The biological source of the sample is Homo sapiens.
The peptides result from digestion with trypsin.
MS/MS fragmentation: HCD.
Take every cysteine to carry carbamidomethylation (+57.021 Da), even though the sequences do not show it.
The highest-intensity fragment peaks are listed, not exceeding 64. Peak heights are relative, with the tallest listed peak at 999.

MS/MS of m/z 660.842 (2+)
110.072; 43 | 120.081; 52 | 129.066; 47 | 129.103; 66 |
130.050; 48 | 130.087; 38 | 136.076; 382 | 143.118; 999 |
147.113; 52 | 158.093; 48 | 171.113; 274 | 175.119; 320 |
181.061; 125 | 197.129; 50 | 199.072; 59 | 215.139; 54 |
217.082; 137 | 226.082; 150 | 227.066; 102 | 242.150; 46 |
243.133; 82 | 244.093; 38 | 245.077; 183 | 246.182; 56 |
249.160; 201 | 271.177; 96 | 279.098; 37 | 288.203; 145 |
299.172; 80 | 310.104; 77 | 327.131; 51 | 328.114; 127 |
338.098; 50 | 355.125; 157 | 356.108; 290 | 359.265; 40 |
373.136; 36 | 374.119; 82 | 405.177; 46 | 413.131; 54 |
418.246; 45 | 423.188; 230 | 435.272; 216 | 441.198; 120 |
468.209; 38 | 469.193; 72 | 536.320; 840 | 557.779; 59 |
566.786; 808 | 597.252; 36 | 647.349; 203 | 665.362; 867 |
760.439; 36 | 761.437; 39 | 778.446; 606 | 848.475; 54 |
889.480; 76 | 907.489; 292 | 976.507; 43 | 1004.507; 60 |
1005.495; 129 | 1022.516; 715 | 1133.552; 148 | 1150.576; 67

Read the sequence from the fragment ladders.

For precursor m/z 660.842 and charge 2+: neutral mass 1319.669 Da.

y ions in order from the C-terminus, measured from water plus a proton (19.018):
y1 175.119: +156.101 = R
y2 288.203: +113.084 = L/I
y3 435.272: +147.069 = F
y4 536.320: +101.048 = T
y5 665.362: +129.042 = E
y6 778.446: +113.084 = L/I
y7 907.489: +129.043 = E
y8 1022.516: +115.027 = a mass that would fit D
y9 1150.576: +128.060 = Q
MH+ - last y ion: 170.10 = possibly A + V, or G + L/I (order not shown)

b series | from N-terminus | start H+ (1.007):
b2 171.113: +170.106 = possibly A + V, or G + L/I (order not shown)
b3 299.172: +128.059 = Q

Combined: (170.106 Da)Q(115.027 Da)ELETFLR. These steps give only the mass of each gap. Leu and Ile weigh the same, so both are written L.

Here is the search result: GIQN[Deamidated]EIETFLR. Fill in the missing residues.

Gap 170.106 -> GI (170.106)
Gap 115.027 -> N[Deamidated] (115.027)
Calculated mass 1319.672 Da; observed 1319.669 Da.

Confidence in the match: 0.99
Fragment annotation: imm. F (120.081), a2 (143.118), y1-17 (158.093), b2 (171.113), y1 (175.119), internal EI-28 (215.139), internal N[Deamidated]E-28 (217.082), internal N[Deamidated]E-18 (227.066), internal IQ (242.150), internal EI (243.133), internal QN[Deamidated] (244.093), internal N[Deamidated]E (245.077), a3 (271.177), y2 (288.203), b3 (299.172), internal QN[Deamidated]E-18 (355.125), internal QN[Deamidated]E (373.136), y3-17 (418.246), y3 (435.272), y4 (536.320), y9-18(2+) (566.786), y5-18 (647.349), y5 (665.362), y6-18 (760.439), y6 (778.446), y7-18 (889.480), y7 (907.489), y8-18 (1004.507), y8-17 (1005.495), y8 (1022.516), y9-17 (1133.552), y9 (1150.576)